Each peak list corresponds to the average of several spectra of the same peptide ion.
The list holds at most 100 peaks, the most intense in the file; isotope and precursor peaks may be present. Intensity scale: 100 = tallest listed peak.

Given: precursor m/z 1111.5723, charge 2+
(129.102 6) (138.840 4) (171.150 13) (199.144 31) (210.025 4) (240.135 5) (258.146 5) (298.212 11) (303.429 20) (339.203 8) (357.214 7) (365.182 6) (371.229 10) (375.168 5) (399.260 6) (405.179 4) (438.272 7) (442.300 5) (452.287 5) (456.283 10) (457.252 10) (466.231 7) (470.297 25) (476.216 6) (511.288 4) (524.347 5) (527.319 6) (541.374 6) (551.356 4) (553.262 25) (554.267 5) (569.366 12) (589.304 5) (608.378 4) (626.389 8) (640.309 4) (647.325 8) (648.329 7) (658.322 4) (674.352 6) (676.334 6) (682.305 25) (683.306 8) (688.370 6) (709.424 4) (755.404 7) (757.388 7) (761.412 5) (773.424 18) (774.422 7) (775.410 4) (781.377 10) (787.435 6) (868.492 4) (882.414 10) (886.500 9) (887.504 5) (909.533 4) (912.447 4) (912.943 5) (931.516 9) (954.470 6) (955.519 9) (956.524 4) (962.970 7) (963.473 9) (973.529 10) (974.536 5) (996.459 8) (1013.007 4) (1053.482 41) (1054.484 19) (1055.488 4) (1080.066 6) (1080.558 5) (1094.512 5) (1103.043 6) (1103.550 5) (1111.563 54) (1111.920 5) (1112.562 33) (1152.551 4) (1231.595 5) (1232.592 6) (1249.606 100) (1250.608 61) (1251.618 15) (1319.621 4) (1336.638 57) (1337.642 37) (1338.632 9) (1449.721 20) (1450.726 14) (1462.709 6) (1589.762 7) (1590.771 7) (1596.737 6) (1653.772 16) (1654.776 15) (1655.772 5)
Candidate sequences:
#1 VVVTGLGM[Oxidation]LSPVGNTVESTW[Dioxidation]K (prob. 99%)
Calculated mass: 2221.1300 Da | Share of listed intensity explained: 76% | Bonds covered: 18 of 20 | Protein match: 3-oxoacyl-[acyl-carrier-protein] synthase 2 (fabF, P0AAI5)
Identified fragments: y1-H2O = 129.10 | a2 = 171.15 | b2 = 199.14 | int. VTG-H2O = 240.14 | int. VTG = 258.15 | b3 = 298.21 | int. VVTG = 357.21 | y2 = 365.18 | int. VTGL = 371.23 | int. GLGM[Oxidation] = 375.17 | b4 = 399.26 | int. GM[Oxidation]LS = 405.18 | b5-H2O = 438.27 | b5 = 456.28 | y3 = 466.23 | a6 = 541.37 | b6-H2O = 551.36 | y4 = 553.26 | y4 iso1 = 554.27 | b6 = 569.37 | b7-H2O = 608.38 | b7 = 626.39 | y5 = 682.31 | y5 iso1 = 683.31 | b8-CH4SO = 709.42 | b8 = 773.42 | b8 iso1 = 774.42 | y6 = 781.38 | b9-H2O = 868.49 | y7 = 882.41 | b9 = 886.50 | b9 iso1 = 887.50 | b10-CH4SO = 909.53 | y17^2+ = 912.45 | y17^2+ iso1 = 912.94 | b10-H2O = 955.52 | b10-H2O iso1 = 956.52 | y18^2+ = 962.97 | y18^2+ iso1 = 963.47 | b10 = 973.53 | b10 iso1 = 974.54 | y8 = 996.46 | y9 = 1053.48 | y9 iso1 = 1054.48 | y9 iso2 = 1055.49 | precursor^2+ = 1111.56 | y10 = 1152.55 | y11-H2O = 1231.60 | y11-H2O iso1 = 1232.59 | y11 = 1249.61 | y11 iso1 = 1250.61 | y11 iso2 = 1251.62 | y12-NH3 = 1319.62 | y12 = 1336.64 | y12 iso1 = 1337.64 | y12 iso2 = 1338.63 | y13 = 1449.72 | y13 iso1 = 1450.73 | y15-CH4SO = 1589.76 | y15-CH4SO iso1 = 1590.77 | y15 = 1653.77 | y15 iso1 = 1654.78 | y15 iso2 = 1655.77

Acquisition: Biological source: Escherichia coli. These are HCD spectra.